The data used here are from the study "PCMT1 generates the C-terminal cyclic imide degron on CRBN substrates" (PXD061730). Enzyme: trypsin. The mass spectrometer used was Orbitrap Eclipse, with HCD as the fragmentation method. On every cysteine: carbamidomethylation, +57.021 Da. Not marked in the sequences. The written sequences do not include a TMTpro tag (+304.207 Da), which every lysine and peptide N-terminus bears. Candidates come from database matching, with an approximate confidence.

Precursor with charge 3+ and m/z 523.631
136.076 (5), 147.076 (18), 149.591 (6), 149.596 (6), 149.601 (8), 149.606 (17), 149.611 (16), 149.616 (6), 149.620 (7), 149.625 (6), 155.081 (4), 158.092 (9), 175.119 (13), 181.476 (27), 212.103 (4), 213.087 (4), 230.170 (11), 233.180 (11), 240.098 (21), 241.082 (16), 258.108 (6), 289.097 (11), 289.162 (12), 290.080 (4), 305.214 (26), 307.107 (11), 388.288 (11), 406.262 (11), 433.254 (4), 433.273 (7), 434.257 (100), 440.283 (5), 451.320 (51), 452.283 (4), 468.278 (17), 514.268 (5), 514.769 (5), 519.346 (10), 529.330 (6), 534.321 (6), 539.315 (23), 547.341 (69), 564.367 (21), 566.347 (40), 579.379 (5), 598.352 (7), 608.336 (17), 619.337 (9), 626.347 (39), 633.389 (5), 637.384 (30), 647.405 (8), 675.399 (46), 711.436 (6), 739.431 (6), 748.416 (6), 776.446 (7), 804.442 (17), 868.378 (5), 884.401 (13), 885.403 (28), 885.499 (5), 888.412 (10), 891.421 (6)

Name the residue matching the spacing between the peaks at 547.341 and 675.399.
gap=128.058; residue=glutamine (Q); residue mass=128.059

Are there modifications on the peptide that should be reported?
No reportable modification.

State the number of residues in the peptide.
Peptide length = 8 residues.

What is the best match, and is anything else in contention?
* ELQEQADK | 99%

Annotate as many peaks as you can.
451.320 → y_1
566.347 → y_2
637.384 → y_3
434.257 → b_1
547.341 → b_2
675.399 → b_3
804.442 → b_4
748.416 → y_4-NH3
529.330 → b_2-H2O
406.262 → a_1
519.346 → a_2
647.405 → a_3
776.446 → a_4
240.098 → int. QE-H2O
258.108 → int. QE
305.214 → cleaved tag

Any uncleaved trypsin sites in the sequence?
Zero missed sites.

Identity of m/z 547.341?
Peak at m/z 547.341, assigned b_2: the first 2 residues (EL), charge 1+.

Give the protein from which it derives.
Deubiquitinating protein VCPIP1 (Vcpip1, Q8CDG3, Mus musculus), residues 883 to 890.

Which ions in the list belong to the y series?
y1, y2 and y3.